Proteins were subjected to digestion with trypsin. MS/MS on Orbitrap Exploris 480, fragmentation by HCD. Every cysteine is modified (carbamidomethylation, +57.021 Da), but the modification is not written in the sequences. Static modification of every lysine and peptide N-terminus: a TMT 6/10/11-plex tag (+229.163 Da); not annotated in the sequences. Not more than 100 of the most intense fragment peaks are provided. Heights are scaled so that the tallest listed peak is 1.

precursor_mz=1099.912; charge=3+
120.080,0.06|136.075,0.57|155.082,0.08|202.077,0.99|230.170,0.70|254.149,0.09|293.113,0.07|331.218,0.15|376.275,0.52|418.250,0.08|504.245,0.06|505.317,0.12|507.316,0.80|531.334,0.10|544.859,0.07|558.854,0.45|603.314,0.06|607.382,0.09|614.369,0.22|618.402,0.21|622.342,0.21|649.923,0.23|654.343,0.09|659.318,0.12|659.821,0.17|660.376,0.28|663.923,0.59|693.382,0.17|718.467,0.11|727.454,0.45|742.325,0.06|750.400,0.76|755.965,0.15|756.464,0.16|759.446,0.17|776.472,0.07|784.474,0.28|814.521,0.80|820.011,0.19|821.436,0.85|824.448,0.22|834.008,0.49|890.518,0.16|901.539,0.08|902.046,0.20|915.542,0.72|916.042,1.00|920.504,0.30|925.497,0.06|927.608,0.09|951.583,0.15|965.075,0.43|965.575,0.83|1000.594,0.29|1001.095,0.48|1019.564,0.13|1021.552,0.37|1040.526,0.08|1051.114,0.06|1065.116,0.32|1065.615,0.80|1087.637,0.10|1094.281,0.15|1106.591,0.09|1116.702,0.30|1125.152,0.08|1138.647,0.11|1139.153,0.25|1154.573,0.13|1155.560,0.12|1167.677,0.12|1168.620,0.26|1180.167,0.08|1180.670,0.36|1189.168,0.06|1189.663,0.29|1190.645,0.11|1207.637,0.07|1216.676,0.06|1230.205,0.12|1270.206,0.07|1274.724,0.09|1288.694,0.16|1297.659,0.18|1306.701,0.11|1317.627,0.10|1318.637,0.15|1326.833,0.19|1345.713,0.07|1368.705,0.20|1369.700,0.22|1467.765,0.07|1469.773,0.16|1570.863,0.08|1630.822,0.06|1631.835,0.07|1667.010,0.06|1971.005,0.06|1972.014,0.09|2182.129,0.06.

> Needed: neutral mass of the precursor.
3296.714 Da; that is (m/z − 1.00728) times 3.

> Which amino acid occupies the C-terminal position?
Lysine, i.e. K.

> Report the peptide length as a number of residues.
25 residues in total.

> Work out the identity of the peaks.
- imm Y, 136.075
- tag ion, 230.170
- y1, 376.275
- y2, 505.317
- b4, 614.369
- y3, 618.402
- b5, 727.454
- y5, 814.521
- b6, 890.518
- y6, 927.608
- b7, 1019.564
- y7, 1087.637
- b8, 1106.591
- b9, 1207.637
- y8, 1216.676
- b10-18, 1288.694
- b10, 1306.701
- y9, 1345.713
- b11, 1469.773

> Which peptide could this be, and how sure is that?
GDIVIYESTVYPGVTEEECIPVLEK
Probability: 0.99
Lower-ranked matches: none